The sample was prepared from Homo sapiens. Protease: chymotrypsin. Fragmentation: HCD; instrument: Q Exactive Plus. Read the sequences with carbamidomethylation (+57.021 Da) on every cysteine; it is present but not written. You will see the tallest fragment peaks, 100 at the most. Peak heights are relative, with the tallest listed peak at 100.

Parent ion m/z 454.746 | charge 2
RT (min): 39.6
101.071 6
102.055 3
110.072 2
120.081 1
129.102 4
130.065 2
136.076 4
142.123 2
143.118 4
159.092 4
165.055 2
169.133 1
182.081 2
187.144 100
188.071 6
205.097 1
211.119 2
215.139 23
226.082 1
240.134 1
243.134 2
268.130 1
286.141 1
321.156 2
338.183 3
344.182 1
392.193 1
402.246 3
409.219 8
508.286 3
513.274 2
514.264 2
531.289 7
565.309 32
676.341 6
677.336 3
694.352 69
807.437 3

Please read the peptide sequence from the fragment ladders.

In neutral form, the 2+ precursor at m/z 454.746 has a mass of 907.477 Da.

With water plus a proton (19.018) as the starting point, the y ladder from the C-terminus reads:
y1 182.081: +163.063 = Y
y2 338.183: +156.102 = R
y3 409.219: +71.036 = A
y4 508.286: +99.067 = V
y5 565.309: +57.023 = G
y6 694.352: +129.043 = E
y7 807.437: +113.085 = L/I
Step from the final y ion to the whole peptide (MH+): 101.05 = T

Start at 1.007 (a proton) and follow the b series from the N-terminus:
b2 215.139: +214.132 = perhaps L/I + T (order unknown)
b3 344.182: +129.043 = E

It matches TLEGVARY, which is 907.476 Da by calculation. Caveat: nothing in these steps tells L from I.

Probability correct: 0.99
Annotated peaks: immonium E at 102.055; immonium Y at 136.076; y1 at 182.081; a2 at 187.144; b2 at 215.139; internal-LE at 243.134; internal-EGV-18 at 268.130; internal-EGV at 286.141; y2-17 at 321.156; y2 at 338.183; b3 at 344.182; y3-17 at 392.193; y3 at 409.219; y4 at 508.286; y5 at 565.309; y6-18 at 676.341; y6 at 694.352; y7 at 807.437